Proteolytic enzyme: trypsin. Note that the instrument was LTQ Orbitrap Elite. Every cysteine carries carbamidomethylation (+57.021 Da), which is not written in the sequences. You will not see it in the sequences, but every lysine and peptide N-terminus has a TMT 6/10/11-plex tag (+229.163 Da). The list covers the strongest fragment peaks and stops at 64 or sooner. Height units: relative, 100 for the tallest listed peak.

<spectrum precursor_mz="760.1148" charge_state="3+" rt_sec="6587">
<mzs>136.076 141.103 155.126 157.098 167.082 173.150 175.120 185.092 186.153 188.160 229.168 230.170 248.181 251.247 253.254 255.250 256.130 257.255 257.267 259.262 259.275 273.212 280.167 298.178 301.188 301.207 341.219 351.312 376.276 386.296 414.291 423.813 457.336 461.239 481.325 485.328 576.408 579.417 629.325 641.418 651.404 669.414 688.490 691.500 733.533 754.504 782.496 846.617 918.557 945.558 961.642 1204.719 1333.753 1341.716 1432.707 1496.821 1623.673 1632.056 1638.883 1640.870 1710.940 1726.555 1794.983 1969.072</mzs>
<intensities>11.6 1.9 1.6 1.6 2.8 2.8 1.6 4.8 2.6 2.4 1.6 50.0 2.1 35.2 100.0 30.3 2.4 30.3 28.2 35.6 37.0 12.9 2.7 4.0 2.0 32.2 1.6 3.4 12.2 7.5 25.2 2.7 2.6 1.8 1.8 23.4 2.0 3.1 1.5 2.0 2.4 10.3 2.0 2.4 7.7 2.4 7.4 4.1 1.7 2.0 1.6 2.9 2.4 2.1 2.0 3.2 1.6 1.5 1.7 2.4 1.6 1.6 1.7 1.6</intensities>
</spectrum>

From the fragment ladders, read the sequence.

Charge 3+ and m/z 760.1148 put the neutral mass of the precursor at 2277.323 Da.

y series read C-terminus first; origin at water plus a proton (19.018):
y1 376.276: +357.258 = K(+229.16)
y2 733.533: +357.257 = K(+229.16)
y3 846.617: +113.084 = L/I
y4 961.642: +115.025 = D
y6 1204.719: +243.077 = possibly D + Q, or E + N (order not shown)
y8 1496.821: +292.102 = possibly E + Y (order not shown)
From the end of the y ladder to the whole peptide (MH+): 781.51 = an open gap

b fragments, read from the N-terminus, starting with one proton (1.007):
b1 301.207: +300.200 = A with the terminal +229.16
b2 414.291: +113.084 = L/I
b3 485.328: +71.037 = A
b5 669.414: +184.086 = possibly P + S (order not shown)
b6 782.496: +113.082 = L/I
b7 945.558: +163.062 = Y
b? 1432.707: +487.149 = an open gap
From the last b ion to the whole peptide (MH+, less water): 827.61 = an open gap

b 945.558 plus y 1204.719 differs from the neutral mass plus two protons by 129.06 = E

These steps get as far as ALA{184.086}LYE{243.077}DLKK, leaving the gaps open. I and L are not distinguished.

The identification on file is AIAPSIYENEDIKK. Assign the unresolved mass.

184.086 = PS (calculated 184.085)
243.077 = NE (calculated 243.086)
The peptide's calculated mass is 2277.319 Da.

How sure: high
Peak labels: immonium Y 136.076; intact tag 230.170; internal-APS 256.130; a1 273.212; internal-PSI-H2O 280.167; internal-PSI 298.178; b1 301.207; y1 376.276; a2 386.296; b2 414.291; y3^2 423.813; a3 457.336; internal-PSIY 461.239; y4^2 481.325; b3 485.328; a5 641.418; b5-H2O 651.404; b5 669.414; y2 733.533; a6 754.504; b6 782.496; y3 846.617; b7 945.558; y4 961.642; y6 1204.719; b11 1432.707; y8 1496.821